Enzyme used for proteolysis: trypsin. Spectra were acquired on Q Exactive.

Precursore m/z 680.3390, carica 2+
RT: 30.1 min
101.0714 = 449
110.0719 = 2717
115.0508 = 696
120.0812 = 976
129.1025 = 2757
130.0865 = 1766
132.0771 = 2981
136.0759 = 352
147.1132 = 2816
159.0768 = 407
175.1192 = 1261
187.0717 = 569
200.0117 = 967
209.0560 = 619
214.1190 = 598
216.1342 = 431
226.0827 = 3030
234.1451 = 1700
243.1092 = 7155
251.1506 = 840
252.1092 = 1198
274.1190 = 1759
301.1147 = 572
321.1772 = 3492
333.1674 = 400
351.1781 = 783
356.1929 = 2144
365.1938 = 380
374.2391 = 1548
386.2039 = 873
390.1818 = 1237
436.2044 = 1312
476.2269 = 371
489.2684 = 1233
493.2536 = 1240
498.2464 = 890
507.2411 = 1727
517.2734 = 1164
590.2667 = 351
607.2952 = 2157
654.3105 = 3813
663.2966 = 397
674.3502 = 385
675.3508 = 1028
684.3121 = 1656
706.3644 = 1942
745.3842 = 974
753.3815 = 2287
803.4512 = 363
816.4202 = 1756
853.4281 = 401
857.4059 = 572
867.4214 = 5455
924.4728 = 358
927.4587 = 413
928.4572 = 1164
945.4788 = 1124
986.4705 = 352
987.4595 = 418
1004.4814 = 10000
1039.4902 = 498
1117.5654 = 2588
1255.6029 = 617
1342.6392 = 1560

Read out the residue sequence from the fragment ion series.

The precursor sits at m/z 680.3390 with charge 2+, so the neutral mass is 1358.663 Da.

y ions read from the C-terminal end; the starting point is water plus a proton (19.018):
y1 147.1132: +128.0954 = K
y2 234.1451: +87.0319 = S
y3 321.1772: +87.0321 = S
y4 436.2044: +115.0272 = D
y5 507.2411: +71.0367 = A
y6 654.3105: +147.0694 = F
y7 753.3815: +99.0710 = V
y8 867.4214: +114.0399 = N
y9 1004.4814: +137.0600 = H
y10 1117.5654: +113.0840 = L/I
Delta (MH+ - last y): 242.11 = a gap that could be N + Q

Take a proton (1.007) as the start and read the b series from the N-terminus:
b2 243.1092: +242.1019 = a gap that could be N + Q
b3 356.1929: +113.0837 = L/I
b4 493.2536: +137.0607 = H
b5 607.2952: +114.0416 = N
b6 706.3644: +99.0692 = V
b7 853.4281: +147.0637 = F
b8 924.4728: +71.0447 = A
b9 1039.4902: +115.0174 = D
Taking water and the last b ion from MH+ leaves 302.17 = residues left unassigned

Together the steps give {242.1019}LHNVFADSSK, with each open stretch written as its mass. Read L as L or I.

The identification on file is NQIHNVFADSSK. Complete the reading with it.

NQ weighs 242.102, for the gap of 242.1019.
Total: 1358.658 Da calculated, 1358.663 Da from the precursor.

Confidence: high, 99%
Fragment assignments: immonium Q 101.0714, immonium H 110.0719, immonium F 120.0812, y(1)-H2O 129.1025, y(1)-NH3 130.0865, y(1) 147.1132, internal AD-CO 159.0768, internal AD 187.0717, internal NV 214.1190, y(2)-H2O 216.1342, b(2)-NH3 226.0827, y(2) 234.1451, b(2) 243.1092, internal IH 251.1506, internal HN 252.1092, y(3) 321.1772, internal HNV 351.1781, b(3) 356.1929, internal IHN 365.1938, y(4) 436.2044, b(4)-NH3 476.2269, b(4) 493.2536, internal HNVF 498.2464, y(5) 507.2411, b(5)-NH3 590.2667, b(5) 607.2952, y(6) 654.3105, b(6) 706.3644, y(7) 753.3815, b(7) 853.4281, y(8) 867.4214, b(8) 924.4728, y(9)-H2O 986.4705, y(9)-NH3 987.4595, y(9) 1004.4814, b(9) 1039.4902, y(10) 1117.5654